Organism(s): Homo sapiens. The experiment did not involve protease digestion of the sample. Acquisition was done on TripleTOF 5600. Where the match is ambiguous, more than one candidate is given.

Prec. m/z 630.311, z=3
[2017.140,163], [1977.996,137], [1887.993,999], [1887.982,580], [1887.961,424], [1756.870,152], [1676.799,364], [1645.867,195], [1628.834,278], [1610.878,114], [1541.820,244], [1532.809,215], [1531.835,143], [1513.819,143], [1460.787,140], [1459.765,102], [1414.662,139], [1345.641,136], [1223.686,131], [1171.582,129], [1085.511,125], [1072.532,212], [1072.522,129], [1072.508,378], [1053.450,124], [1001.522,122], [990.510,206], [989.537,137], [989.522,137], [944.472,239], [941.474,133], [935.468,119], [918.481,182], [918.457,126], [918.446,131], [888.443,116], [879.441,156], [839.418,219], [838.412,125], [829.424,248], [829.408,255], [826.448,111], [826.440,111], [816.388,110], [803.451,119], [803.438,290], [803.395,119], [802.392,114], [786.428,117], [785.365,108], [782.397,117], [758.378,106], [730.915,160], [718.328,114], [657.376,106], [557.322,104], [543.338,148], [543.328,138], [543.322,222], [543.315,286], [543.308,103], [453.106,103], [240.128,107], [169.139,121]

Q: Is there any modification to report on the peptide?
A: No, there is none to report.

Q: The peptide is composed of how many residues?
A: The peptide has 16 residues.

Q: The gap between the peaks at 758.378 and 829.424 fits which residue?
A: The peaks are 71.046 apart, matching alanine (A) with residue mass 71.037.

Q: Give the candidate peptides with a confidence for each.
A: MDLLREAQDVKDVDQN
Match probability: 99%

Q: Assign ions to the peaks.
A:
- b9, 1072.51
- b14, 1628.83
- b7, 829.42
- y15^2, 879.44
- b15, 1756.87
- b13, 1513.82
- b12, 1414.66
- b10, 1171.58
- y6, 718.33
- b6, 758.38

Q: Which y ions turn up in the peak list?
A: y6 and y15.

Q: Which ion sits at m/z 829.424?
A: mz=829.424; ion=b7; description=the first 7 residues (MDLLREA), charge 1+